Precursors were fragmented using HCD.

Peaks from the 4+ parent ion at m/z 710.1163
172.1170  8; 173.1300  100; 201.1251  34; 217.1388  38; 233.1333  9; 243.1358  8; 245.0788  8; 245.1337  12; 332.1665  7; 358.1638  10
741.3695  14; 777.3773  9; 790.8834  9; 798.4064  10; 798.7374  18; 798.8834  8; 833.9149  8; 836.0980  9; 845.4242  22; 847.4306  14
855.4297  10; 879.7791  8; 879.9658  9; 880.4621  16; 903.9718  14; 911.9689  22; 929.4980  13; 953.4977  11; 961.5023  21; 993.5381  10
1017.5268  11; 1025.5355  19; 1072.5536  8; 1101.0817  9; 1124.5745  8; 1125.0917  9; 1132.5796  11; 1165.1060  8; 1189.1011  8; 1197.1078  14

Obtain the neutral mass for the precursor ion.
Take the m/z, subtract 1.00728, multiply what remains by 4, and you get 2836.436 Da.

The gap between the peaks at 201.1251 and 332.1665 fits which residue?
The gap equals 131.0414 and corresponds to methionine (M), which has a residue mass of 131.0405.

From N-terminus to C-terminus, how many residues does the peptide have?
23 residues in total.

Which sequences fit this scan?
SIMIEDVQVLLDKENEEM[Oxidation]LFNRR (99%)

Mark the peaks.
173.1300 -> a2 | 201.1251 -> b2 | 217.1388 -> internal IM-CO | 243.1358 -> internal IE | 245.0788 -> internal ED | 245.1337 -> internal IM | 332.1665 -> b3 | 358.1638 -> internal IED | 741.3695 -> y11^2 | 798.4064 -> y19^3 | 798.7374 -> y19^3 isotope | 798.8834 -> y12^2 | 836.0980 -> y20^3 | 855.4297 -> y13^2 | 879.7791 -> y21^3 | 879.9658 -> y14-CH4SO^2 | 880.4621 -> y14-CH4SO^2 isotope | 911.9689 -> y14^2 | 929.4980 -> y15-CH4SO^2 | 961.5023 -> y15^2 | 993.5381 -> y16-CH4SO^2 | 1025.5355 -> y16^2 | 1132.5796 -> y18^2 | 1197.1078 -> b20^2

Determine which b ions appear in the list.
b2, b3 and b20.

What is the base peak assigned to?
Ion a2 is the peak at m/z 173.1300: the first 2 residues (SI), charge 1+, minus CO.

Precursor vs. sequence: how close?
The calculated m/z equals 710.1098; accordingly, the error equals +9.2 ppm.